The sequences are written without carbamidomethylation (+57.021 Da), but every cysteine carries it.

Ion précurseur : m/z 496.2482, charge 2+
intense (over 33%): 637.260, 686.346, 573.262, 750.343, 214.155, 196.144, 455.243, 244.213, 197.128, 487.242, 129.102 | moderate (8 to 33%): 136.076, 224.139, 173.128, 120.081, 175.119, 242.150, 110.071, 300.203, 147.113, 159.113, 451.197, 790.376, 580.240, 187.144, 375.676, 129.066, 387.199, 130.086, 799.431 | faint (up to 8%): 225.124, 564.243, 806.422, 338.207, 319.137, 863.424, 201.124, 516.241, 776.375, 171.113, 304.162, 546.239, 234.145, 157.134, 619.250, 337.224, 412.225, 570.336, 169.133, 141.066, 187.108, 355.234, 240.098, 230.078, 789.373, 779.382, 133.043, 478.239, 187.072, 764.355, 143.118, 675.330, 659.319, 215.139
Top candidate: QLLGEM(+15.99)ER
Probability: 0.99
Mods: oxidation on M6; Precursor mass error: +1.4 ppm; Explained intensity: 52%; Cleavages seen: 7 of 7; Protein: CCT-beta (EHI_103270, C4LVH2); Taxon: Entamoeba histolytica; Neutral mass: 990.482 Da
Peak annotations:
y5	637.260
y6-CH4SO	686.346
y5-CH4SO	573.262
y6	750.343
a2	214.155
precursor-H2O^2	487.242
b2-H2O	224.139
y1	175.119
b2	242.150
y3	451.197
y4	580.240
y6^2	375.676
y3-CH4SO	387.199
y7-CH4SO	799.431
b2-NH3	225.124
b3-NH3	338.207
y5^2	319.137
y7	863.424
y4-CH4SO	516.241
y2	304.162
y5-H2O	619.250
b3-H2O	337.224
b3	355.234

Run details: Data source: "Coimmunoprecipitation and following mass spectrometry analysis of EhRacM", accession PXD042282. Material from Entamoeba histolytica HM-1:IMSS was analysed. Sample conditions: strain: HM-1:IMSS; material: trophozoites; genotype: HA-EhRacM overexpression; treatment: DSP crosslinking; medium: BIS medium; extract: anti-HA co-immunoprecipitation eluate. The protease here was trypsin. What were the spectra measured on? Orbitrap Fusion Lumos.